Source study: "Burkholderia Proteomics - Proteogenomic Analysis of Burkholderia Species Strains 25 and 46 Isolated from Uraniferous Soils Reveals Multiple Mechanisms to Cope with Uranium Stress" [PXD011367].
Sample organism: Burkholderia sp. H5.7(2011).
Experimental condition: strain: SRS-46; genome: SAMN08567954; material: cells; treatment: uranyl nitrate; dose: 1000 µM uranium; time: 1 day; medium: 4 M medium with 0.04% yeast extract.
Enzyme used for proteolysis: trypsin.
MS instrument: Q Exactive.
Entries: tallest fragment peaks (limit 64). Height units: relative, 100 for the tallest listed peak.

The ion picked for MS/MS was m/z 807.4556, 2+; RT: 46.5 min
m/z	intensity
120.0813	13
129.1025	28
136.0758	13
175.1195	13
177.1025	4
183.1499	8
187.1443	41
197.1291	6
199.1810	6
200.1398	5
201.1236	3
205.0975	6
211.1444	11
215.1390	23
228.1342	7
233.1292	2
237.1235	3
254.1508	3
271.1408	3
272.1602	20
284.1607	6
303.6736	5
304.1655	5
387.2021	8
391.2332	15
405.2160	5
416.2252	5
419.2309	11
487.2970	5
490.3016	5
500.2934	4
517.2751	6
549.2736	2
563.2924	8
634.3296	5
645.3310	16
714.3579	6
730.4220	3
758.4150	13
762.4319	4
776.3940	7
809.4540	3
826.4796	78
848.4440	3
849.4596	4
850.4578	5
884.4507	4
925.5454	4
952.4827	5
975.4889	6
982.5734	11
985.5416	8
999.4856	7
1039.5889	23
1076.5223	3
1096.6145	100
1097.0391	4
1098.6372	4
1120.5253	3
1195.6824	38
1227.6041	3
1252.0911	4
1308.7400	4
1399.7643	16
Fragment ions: [(175.1195, "y1 +R"), (487.2970, "y4 +QAL"), (826.4796, "y7 +PIE"), (925.5454, "y8 +V"), (982.5734, "y9 +G"), (1039.5889, "y10 +G"), (1096.6145, "y11 +G"), (1195.6824, "y12 +V"), (1399.7643, "y14 +GF"), (215.1390, "b2 +TI"), (272.1602, "b3 +G"), (419.2309, "b4 +F"), (809.4540, "y7-NH3"), (197.1291, "b2-H2O"), (254.1508, "b3-H2O"), (500.2934, "b5-H2O"), (187.1443, "a2"), (391.2332, "a4"), (177.1025, "int. GF-CO"), (183.1499, "int. PI-CO"), (205.0975, "int. GF"), (211.1444, "int. PI"), (271.1408, "int. VGGG"), (304.1655, "int. GFV"), (120.0813, "Imm-F")]
Call: TIGFVGGGVPIEQALR
Est. probability: 99%
Close rivals: -
Chemical formula: C73H120N20O21; Share of listed intensity explained: 66%; Backbone bonds with an ion: 10 of 15; Stretches of unproven order: T1-I2, P10-E12, Q13-L15